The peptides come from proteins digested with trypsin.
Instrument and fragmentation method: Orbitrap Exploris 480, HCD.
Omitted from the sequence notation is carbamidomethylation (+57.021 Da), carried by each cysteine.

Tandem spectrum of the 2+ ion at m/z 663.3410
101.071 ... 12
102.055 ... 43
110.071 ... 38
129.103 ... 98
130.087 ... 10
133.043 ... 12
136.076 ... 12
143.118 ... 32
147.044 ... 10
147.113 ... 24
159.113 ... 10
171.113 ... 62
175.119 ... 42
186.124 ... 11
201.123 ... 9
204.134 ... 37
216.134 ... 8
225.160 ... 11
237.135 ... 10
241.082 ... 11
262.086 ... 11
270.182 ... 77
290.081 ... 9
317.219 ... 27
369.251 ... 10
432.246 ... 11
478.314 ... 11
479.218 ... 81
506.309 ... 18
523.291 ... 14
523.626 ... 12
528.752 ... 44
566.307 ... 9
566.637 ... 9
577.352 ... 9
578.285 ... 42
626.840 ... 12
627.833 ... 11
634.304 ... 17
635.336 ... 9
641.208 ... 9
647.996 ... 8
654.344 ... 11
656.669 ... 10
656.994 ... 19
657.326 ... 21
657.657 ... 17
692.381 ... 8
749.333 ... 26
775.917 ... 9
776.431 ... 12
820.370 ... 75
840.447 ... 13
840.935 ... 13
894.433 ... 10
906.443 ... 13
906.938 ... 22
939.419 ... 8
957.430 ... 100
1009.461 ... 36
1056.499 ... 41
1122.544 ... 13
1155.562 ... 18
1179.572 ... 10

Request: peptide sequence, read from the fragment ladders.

The neutral mass of the precursor (m/z 663.3410, 2+) is 1324.667 Da.

y ladder (C-terminus first), start = water + proton (19.018):
y1 147.113: +128.095 = K
y2 204.134: +57.021 = G
y3 317.219: +113.085 = L/I
y4 432.246: +115.027 = D
y6 634.304: +202.058 = a mass that would fit A + M, or D + S
y7 749.333: +115.029 = D
y8 820.370: +71.037 = A
y9 957.430: +137.060 = H
y10 1056.499: +99.069 = V
y11 1155.562: +99.063 = V
From: last y ion; to: whole peptide (MH+); difference: 170.11 = a mass that would fit A + V, or G + L/I

Reading the b ions from the N-terminus, with a proton (1.007) as the start:
b2 171.113: +170.106 = a mass that would fit A + V, or G + L/I
b3 270.182: +99.069 = V
b4 369.251: +99.069 = V
b5 506.309: +137.058 = H
b6 577.352: +71.043 = A
b7 692.381: +115.029 = D
b9 894.433: +202.052 = a mass that would fit D + S
b10 1009.461: +115.028 = D
b11 1122.544: +113.083 = L/I
b12 1179.572: +57.028 = G
(MH+ - H2O) less the final b ion: 128.09 = K

From these steps alone: (170.106 Da)VVHAD(202.052 Da)DLGK. I and L are not distinguished.

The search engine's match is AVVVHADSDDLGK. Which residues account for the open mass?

- AV: calculated 170.106, observed 170.106
- SD: calculated 202.059, observed 202.052
Total: 1324.662 Da calculated, 1324.667 Da from the precursor.

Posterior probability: 0.99
Peaks accounted for: 110.071: imm H, 129.103: y1-18, 130.087: y1-17, 143.118: a2, 147.113: y1, 171.113: b2, 186.124: y2-18, 204.134: y2, 237.135: int(VH), 270.182: b3, 317.219: y3, 369.251: b4, 432.246: y4, 478.314: a5, 479.218: y9^2, 506.309: b5, 528.752: y10^2, 577.352: b6, 578.285: y11^2, 634.304: y6, 692.381: b7, 749.333: y7, 820.370: y8, 894.433: b9, 939.419: y9-18, 957.430: y9, 1009.461: b10, 1056.499: y10, 1122.544: b11, 1155.562: y11, 1179.572: b12